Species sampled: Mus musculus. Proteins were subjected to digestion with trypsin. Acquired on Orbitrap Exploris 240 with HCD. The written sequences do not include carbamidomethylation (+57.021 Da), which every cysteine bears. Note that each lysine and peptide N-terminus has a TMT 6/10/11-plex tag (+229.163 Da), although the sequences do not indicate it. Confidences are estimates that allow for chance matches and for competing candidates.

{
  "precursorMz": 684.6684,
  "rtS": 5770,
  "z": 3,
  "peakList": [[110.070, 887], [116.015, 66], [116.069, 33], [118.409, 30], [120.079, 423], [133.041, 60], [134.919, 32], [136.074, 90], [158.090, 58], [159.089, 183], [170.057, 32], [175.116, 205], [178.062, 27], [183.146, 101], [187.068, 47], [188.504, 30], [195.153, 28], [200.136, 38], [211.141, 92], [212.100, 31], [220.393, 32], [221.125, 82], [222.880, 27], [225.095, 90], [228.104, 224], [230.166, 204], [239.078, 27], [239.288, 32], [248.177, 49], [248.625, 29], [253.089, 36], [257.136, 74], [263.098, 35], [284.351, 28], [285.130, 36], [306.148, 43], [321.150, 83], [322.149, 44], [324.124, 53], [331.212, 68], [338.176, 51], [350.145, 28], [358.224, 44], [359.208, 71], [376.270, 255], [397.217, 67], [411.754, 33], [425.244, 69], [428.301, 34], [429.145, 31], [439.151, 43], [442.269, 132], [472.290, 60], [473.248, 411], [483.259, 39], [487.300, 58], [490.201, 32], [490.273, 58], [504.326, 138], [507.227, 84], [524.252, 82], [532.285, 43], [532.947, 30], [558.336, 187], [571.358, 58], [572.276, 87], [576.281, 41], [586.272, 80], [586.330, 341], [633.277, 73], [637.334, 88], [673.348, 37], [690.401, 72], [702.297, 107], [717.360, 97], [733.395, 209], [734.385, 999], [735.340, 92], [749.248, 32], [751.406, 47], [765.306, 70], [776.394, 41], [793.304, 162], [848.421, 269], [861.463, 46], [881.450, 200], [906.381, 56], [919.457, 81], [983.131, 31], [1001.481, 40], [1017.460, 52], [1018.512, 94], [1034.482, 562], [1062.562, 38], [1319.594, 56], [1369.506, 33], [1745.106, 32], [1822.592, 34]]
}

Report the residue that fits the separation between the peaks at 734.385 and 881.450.
A difference of 147.065 is observed; it matches phenylalanine (F), residue mass 147.068.

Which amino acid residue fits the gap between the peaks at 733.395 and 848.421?
The spacing comes out at 115.026. That corresponds to asparagine (N) with deamidation, residue mass 115.027.

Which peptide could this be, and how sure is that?
ENIFN(deam)ADHFPLWYR
Est. probability: 99%

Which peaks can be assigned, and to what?
110.070: H immonium, 120.079: F immonium, 136.074: Y immonium, 158.090: y1-NH3+, 159.089: W immonium, 175.116: y1+, 183.146: internal-PL-CO, 187.068: internal-N(deam)A, 211.141: internal-PL, 225.095: internal-DH-CO, 230.166: cleaved tag, 253.089: internal-DH, 257.136: internal-HF-CO, 263.098: internal-FN(deam), 285.130: internal-HF, 321.150: y2-NH3+, 322.149: internal-WY-CO, 324.124: internal-ADH, 331.212: a1+, 338.176: y2+, 350.145: internal-WY, 359.208: b1+, 397.217: internal-PLW, 439.151: internal-N(deam)ADH, 473.248: b2+, 507.227: y3-NH3+, 524.252: y3+, 558.336: a3+, 586.272: b8++, 586.330: b3+, 637.334: y4+, 717.360: y5-NH3+, 733.395: b4+, 734.385: y5+, 848.421: b5+, 881.450: y6+, 919.457: b6+, 1001.481: y7-NH3+, 1017.460: b7-NH3+, 1018.512: y7+, 1034.482: b7+, 1319.594: y10+

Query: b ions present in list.
b1, b2, b3, b4, b5, b6, b7 and b8.

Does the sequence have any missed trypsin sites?
No missed cleavages.

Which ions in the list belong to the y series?
y1, y2, y3, y4, y5, y6, y7 and y10.

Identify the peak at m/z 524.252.
The peak at m/z 524.252 is y3+: the last 3 residues (WYR), charge 1+.